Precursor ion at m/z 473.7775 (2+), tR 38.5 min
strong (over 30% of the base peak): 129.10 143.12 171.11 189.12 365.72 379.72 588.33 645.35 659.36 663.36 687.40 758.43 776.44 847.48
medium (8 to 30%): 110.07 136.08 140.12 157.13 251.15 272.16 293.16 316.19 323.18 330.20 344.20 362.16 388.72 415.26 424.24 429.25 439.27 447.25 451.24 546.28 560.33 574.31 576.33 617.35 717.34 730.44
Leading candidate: VALSHHLVA [99%]
Molecular formula: C43H71N13O11
Monoisotopic mass: 945.5396 Da
Explained intensity: 64%
Bond coverage: 8 of 8
Source protein: Clustered mitochondria protein homolog (CLUH, O75153)
Protein positions: 1145-1153
Organism: Homo sapiens
Precursor neutral mass: 945.540 Da
Ion assignments: [(110.07, "imm(H)"), (143.12, "a2"), (171.11, "b2"), (189.12, "y2"), (251.15, "internal-HL"), (272.16, "internal-ALS"), (323.18, "b6²⁺"), (362.16, "internal-SHH"), (379.72, "b7²⁺"), (388.72, "y7²⁺"), (424.24, "y8²⁺"), (429.25, "b8²⁺"), (439.27, "y4"), (576.33, "y5"), (617.35, "a6"), (645.35, "b6"), (663.36, "y6"), (730.44, "a7"), (758.43, "b7"), (776.44, "y7"), (847.48, "y8")]

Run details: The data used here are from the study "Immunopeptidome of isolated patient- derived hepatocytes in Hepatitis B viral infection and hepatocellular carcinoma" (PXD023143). Organism(s): Homo sapiens. The sample: extract: HLA-I bound peptides (immunoprecipitation). Data were acquired on peptides that had not been treated with a protease. Run on Orbitrap Fusion Lumos, fragmented with HCD.